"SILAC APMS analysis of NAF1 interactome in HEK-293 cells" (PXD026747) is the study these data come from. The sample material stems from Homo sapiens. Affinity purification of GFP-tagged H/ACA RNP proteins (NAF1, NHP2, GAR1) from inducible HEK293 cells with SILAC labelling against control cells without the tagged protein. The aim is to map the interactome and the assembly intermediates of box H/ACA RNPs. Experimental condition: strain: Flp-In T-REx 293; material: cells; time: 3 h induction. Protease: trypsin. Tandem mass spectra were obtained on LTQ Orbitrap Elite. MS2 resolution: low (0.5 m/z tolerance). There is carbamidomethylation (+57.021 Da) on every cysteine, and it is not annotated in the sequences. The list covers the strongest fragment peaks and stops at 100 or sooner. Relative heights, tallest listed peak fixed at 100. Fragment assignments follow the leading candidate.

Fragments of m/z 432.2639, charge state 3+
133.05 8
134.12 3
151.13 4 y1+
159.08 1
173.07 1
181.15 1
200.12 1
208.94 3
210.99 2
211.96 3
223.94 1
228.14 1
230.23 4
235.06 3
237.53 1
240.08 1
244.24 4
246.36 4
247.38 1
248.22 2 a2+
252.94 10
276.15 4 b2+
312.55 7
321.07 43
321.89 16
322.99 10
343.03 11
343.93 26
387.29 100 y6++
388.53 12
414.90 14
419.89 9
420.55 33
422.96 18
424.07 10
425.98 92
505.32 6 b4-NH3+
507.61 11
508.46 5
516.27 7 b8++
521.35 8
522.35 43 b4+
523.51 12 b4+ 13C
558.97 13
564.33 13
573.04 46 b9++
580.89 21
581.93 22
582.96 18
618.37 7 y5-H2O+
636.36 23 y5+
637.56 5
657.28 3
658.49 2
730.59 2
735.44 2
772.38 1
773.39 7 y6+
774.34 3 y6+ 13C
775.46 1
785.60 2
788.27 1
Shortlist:
1. R[+6.0201]LNK[+4.0251]HEENLK[+4.0251] [confident, 99%]
Modified residues: a heavy SILAC label on R1, a SILAC label on K4 and a SILAC label on K10 | Molecular formula: C48[13C]6H85[2H]8N19O17 | Error: -0.1 ppm | Backbone bonds with an ion: 5 of 9 | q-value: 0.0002 | Protein match: Large ribosomal subunit protein uL29 (RPL35, P42766) | Position in protein: 94-103 | Species: Homo sapiens | Measured neutral mass: 1293.770 Da